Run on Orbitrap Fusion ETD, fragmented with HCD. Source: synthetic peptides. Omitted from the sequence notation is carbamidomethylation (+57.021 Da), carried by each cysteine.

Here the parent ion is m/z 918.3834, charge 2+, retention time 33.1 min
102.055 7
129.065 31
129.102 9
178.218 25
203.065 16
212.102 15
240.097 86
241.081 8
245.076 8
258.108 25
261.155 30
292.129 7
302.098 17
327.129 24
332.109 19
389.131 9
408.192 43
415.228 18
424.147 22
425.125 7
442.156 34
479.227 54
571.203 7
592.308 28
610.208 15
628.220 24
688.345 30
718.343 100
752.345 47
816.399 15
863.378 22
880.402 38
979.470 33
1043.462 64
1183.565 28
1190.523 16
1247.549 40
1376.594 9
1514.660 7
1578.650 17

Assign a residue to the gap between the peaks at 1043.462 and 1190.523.
The gap amounts to 147.061; the matching residue is phenylalanine (F) at residue mass 147.068.

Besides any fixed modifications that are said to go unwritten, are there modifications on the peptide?
Yes, record oxidation on M13.

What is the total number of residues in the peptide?
The peptide has 15 residues.

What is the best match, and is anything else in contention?
  EQSDEGFYQCLAM(ox)NK (0.99)

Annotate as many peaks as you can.
240.097 b(2)-18, 1043.462 y(8), 479.227 y(4), 752.345 y(6), 408.192 y(3), 1247.549 y(10), 880.402 y(7), 442.156 b(4)-18, 979.470 y(8)-64, 261.155 y(2), 688.345 y(6)-64, 1183.565 y(10)-64, 592.308 y(5), 258.108 b(2), 628.220 b(6)-18, 327.129 b(3)-18, 863.378 y(7)-17, 332.109 int. SDE, 415.228 y(4)-64, 1578.650 y(13), 302.098 int. DEG, 203.065 int. SD, 1190.523 y(9), 816.399 y(7)-64, 389.131 int. SDEG, 129.102 y(1)-18, 1376.594 y(11), 241.081 b(2)-17, 245.076 int. DE, 292.129 int. YQ, 571.203 b(5)-18, 102.055 a(1), 1514.660 y(13)-64

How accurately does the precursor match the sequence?
The m/z should be 918.3824 in theory, so the error is +1.1 ppm.